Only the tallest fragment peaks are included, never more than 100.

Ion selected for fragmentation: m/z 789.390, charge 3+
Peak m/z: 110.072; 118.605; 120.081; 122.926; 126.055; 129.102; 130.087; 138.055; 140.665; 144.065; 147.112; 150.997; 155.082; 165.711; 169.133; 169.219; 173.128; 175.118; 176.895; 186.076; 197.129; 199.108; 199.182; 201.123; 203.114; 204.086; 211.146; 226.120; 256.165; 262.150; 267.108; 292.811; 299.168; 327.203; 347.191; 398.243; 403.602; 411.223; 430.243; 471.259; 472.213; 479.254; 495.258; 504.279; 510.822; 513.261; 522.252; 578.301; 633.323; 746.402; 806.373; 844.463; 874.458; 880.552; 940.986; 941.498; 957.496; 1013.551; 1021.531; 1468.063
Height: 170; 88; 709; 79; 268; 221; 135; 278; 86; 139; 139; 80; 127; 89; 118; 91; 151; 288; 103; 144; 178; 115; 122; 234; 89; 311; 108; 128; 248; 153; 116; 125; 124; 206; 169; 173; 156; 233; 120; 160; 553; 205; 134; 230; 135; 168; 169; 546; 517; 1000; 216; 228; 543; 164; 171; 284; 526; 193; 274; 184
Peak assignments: 120.081 F immonium, 175.118 y1, 256.165 b3, 262.150 y2, 327.203 b4, 398.243 b5, 504.279 y4, 633.323 y5, 746.402 y6, 874.458 y7, 1021.531 y8
Putative peptide: AALAAFNAQNNGSNFQLEEISR at M+1 [85%]
Modified residues: none
Chemical formula: C101H157N31O35
Bonds covered: 10 of 21
Residues the ladder does not order: A1-L3, F6-N14, E19-I20

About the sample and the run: The sample was obtained from Homo sapiens. Proteolysis was carried out with trypsin. Frag. method: HCD.